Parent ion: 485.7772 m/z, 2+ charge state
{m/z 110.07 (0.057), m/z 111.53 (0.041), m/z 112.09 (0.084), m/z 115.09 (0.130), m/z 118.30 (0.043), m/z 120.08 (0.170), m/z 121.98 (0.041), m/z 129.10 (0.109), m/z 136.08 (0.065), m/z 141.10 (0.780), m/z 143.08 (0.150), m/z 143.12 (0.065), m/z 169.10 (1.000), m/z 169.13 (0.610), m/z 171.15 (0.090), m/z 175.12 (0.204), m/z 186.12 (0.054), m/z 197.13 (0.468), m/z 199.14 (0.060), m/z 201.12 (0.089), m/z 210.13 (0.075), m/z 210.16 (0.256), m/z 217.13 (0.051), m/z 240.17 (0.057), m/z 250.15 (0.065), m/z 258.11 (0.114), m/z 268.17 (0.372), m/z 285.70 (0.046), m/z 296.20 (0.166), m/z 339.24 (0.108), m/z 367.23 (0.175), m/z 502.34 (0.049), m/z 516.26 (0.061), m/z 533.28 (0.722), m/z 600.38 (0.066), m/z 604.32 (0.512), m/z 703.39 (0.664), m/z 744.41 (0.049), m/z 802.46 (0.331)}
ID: APVVAPFGGR (confidence 0.99)
Elemental formula: C45H71N13O11; Theoretical neutral mass: 969.5396 Da; Share of listed intensity explained: 81%; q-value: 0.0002; Precursor neutral mass: 969.540 Da; Residues whose order the peaks leave open: A1-P2, P6-G9
Assigned peaks: {"immonium R-NH3": 112.09, "immonium F": 120.08, "a2": 141.10, "b2": 169.10, "int(PV-CO)": 169.13, "int(VV-CO)": 171.15, "y1": 175.12, "int(PV)": 197.13, "int(VV)": 199.14, "a3": 240.17, "b3-H2O": 250.15, "b3": 268.17, "int(PVV)": 296.20, "a4": 339.24, "b4": 367.23, "y5-NH3": 516.26, "y5": 533.28, "y6": 604.32, "y7": 703.39, "y8": 802.46}

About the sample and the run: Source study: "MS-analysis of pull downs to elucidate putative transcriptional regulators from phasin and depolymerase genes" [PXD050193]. Sample source (organism): Cupriavidus necator H16. Experimental condition: strain: Re2058/pCB113 (derived from H16); material: promoter pull-down eluate from crude protein extract; medium: mineral salts medium with canola oil and urea; treatment: promoter DNA pull-down. Proteins were proteolysed with trypsin. Instrument: Q Exactive HF. Fragment m/z values are singly charged equivalents where a charge could be assigned, and as recorded otherwise.